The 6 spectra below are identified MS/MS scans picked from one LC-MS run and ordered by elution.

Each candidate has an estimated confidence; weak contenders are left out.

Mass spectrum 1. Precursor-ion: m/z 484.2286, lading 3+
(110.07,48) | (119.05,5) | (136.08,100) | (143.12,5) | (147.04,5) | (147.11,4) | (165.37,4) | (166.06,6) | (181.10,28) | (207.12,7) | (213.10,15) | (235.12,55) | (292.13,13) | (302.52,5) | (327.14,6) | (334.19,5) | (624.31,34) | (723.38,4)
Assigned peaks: y2 +HG at 213.10; y3 +N at 327.14; y6 +PTV at 624.31; y7 +V at 723.38; b2 +YQ at 292.13; internal PH-CO at 207.12; internal PH at 235.12; internal PHV at 334.19; immonium H at 110.07; immonium Y at 136.08
ID: YQSDPHVPTVNHG
Confidence: 90%

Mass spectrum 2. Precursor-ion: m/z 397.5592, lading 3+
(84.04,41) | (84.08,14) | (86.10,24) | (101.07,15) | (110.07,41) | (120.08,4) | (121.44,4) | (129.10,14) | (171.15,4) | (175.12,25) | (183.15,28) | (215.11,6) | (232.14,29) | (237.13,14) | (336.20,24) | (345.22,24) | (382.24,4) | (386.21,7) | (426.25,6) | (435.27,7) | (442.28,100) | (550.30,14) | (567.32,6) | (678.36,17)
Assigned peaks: y1 +R at 175.12; y2 +G at 232.14; y3 +I at 345.22; y4 +P at 442.28; b3 +VVH at 336.20; b4 +V at 435.27; b5 +D at 550.30; b6 +Q at 678.36; y2-NH3 at 215.11; a2 at 171.15; internal VH at 237.13; immonium Q-NH3 at 84.04; immonium L/I at 86.10; immonium Q at 101.07; immonium H at 110.07
ID: VVHVDQAPIGR
Confidence: 99%

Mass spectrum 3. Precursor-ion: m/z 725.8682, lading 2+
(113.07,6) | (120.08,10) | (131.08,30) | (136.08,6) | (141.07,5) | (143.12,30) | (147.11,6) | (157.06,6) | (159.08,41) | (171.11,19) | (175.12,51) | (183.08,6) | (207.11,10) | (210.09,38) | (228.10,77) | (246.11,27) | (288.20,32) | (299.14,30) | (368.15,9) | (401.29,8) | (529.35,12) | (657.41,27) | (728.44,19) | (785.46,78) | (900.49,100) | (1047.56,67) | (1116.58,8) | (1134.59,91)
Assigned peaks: y1 +R at 175.12; y2 +L at 288.20; y3 +I at 401.29; y4 +Q at 529.35; y5 +Q at 657.41; y6 +A at 728.44; y7 +G at 785.46; y8 +D at 900.49; y9 +F at 1047.56; y10 +S at 1134.59; b2 +AS at 159.08; b3 +S at 246.11; y10-H2O at 1116.58; b2-H2O at 141.07; b3-H2O at 228.10; b4-H2O at 299.14; a2 at 131.08; immonium F at 120.08
ID: ASSASFDGAQQILR
Confidence: 99%

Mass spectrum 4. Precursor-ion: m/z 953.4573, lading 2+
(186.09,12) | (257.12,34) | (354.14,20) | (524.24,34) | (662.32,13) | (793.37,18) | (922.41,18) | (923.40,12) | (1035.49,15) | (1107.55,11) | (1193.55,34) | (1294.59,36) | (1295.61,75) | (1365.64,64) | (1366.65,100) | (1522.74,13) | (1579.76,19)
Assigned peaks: y6 at 662.32; y7 +M at 793.37; y8 +E at 922.41; y9 +L at 1035.49; y11 +SA at 1193.55; y12 +T at 1294.59; y13 +A at 1365.64; b3 +AAN at 257.12; b7-NH3 at 524.24; internal AN at 186.09; y13 isotope at 1366.65
ID: AANAGGVATSALEMSQNASR
Confidence: 90%

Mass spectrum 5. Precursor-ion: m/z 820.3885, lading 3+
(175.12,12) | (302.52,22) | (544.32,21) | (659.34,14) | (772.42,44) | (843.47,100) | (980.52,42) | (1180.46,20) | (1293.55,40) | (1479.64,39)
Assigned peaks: y1 +R at 175.12; y5 at 544.32; y6 +D at 659.34; y7 +L at 772.42; y8 +A at 843.47; y9 +H at 980.52; b10 at 1180.46; b11 +L at 1293.55; b12 +W at 1479.64
ID: YGREEATDEELWHALDIAQGR
Confidence: 90%

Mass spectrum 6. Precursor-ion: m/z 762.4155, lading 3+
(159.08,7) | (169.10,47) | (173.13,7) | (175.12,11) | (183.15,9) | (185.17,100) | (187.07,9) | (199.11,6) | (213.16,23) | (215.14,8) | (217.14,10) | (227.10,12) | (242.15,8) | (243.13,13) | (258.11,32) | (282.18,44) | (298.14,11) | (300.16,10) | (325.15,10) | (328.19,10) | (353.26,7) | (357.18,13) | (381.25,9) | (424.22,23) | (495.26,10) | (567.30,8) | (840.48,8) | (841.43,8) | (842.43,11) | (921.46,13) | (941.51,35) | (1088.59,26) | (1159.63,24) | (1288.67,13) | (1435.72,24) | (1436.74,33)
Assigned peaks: y1 +R at 175.12; y7 at 840.48; y8 +T at 941.51; y9 +F at 1088.59; y10 +A at 1159.63; y11 +E at 1288.67; y12 +F at 1435.72; b2 +VI at 213.16; b3 +D at 328.19; a2 at 185.17; internal DA-CO at 159.08; internal AP at 169.10; internal DA at 187.07; internal DAA at 258.11; internal PAL at 282.18; internal IDA at 300.16; internal PALV at 381.25
ID: VIDAAPALVFEAFTTVQHLSR
Confidence: 90%

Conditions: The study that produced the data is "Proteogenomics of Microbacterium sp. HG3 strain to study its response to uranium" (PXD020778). The material is from Microbacterium sp. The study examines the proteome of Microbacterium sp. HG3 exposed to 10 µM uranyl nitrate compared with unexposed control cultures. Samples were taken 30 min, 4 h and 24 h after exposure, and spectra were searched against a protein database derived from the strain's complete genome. Proteins were separated by SDS-PAGE, gel bands were excised and digested with trypsin, and peptides were analysed by nanoLC-MS/MS with a 180-min gradient on a Q Exactive HF. Recorded for this sample: strain: HG3. Digestion was done with trypsin. MS/MS acquired on Q Exactive HF.